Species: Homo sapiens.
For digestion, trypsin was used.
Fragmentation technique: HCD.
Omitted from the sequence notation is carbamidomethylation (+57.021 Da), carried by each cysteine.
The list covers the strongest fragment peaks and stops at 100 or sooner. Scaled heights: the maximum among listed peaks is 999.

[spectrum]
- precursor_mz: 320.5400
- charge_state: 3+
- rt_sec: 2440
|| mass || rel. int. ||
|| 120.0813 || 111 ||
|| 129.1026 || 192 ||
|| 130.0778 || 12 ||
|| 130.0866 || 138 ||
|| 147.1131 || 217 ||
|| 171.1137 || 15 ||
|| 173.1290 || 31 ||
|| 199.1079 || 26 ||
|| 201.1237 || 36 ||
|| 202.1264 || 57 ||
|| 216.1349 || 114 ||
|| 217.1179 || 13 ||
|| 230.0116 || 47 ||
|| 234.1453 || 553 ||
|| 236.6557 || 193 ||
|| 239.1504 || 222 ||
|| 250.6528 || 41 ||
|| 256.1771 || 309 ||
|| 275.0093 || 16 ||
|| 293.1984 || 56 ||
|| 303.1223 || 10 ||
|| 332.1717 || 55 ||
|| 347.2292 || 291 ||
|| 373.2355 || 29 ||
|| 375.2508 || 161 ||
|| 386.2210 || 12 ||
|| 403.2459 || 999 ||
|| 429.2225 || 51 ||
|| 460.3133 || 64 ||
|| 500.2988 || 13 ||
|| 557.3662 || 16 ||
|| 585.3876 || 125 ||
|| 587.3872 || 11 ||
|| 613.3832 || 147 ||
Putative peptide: VRFPLISK
Estimated probability: 0.99
Alternative assignments: -
Mods: none; Elemental formula: C46H78N12O10; Precursor mass error: +1.9 ppm; Protein match: Kelch-like protein 7 (KLHL7, Q8IXQ5); Location: 233-240; Residues whose order the peaks leave open: V1-R2
Ions assigned: 147.1131 y1 +K, 234.1453 y2 +S, 347.2292 y3 +I, 460.3133 y4 +L, 557.3662 y5 +P, 256.1771 b2 +VR, 403.2459 b3 +F, 202.1264 b3++, 500.2988 b4 +P, 250.6528 b4++, 613.3832 b5 +L, 129.1026 y1-H2O, 130.0866 y1-NH3, 216.1349 y2-H2O, 217.1179 y2-NH3, 239.1504 b2-NH3, 386.2210 b3-NH3, 375.2508 a3, 585.3876 a5, 173.1290 int. IS-CO, 201.1237 int. IS, 120.0813 imm F